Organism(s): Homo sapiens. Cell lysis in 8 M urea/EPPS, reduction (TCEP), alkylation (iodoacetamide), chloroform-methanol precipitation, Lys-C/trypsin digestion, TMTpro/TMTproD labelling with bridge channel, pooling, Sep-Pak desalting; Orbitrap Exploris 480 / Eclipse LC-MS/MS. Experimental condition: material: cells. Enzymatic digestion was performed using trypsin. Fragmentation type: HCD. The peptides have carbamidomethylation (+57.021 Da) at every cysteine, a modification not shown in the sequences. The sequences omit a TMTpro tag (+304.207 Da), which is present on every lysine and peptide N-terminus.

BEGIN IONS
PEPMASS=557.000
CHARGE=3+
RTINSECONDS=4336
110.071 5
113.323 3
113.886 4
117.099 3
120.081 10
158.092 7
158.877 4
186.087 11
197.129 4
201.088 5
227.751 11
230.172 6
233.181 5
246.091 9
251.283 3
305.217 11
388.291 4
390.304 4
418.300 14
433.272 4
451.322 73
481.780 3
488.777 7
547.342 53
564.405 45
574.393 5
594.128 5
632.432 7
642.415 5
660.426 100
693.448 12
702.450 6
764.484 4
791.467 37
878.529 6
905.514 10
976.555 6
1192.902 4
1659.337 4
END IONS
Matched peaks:
- y1 +K, 451.322
- y2 +L, 564.405
- y3 +E, 693.448
- y4 +A, 764.484
- y5 +N, 878.529
- b1 +L, 418.300
- b2 +E, 547.342
- b3 +L, 660.426
- b4 +M, 791.467
- b5 +N, 905.514
- b6 +A, 976.555
- b3-H2O, 642.415
- a1, 390.304
- a3, 632.432
- NA-CO internal, 158.092
- NA internal, 186.087
- AE internal, 201.088
- MN internal, 246.091
- whole tag, 305.217
Proposed sequence: LELMNAELK
Match probability: 99%
Modified residues: only the fixed ones | Molecular formula: C62[13C]14H131N13[15N]4O21S | Calculated monoisotopic mass: 1667.9777 Da | Backbone bonds with an ion: 8 of 8 | Source protein: Jun dimerization protein 2 (JDP2, Q8WYK2) | Position in protein: 107-115 | Organism: Homo sapiens | Precursor neutral mass: 1667.978 Da | Order not shown by the fragments: none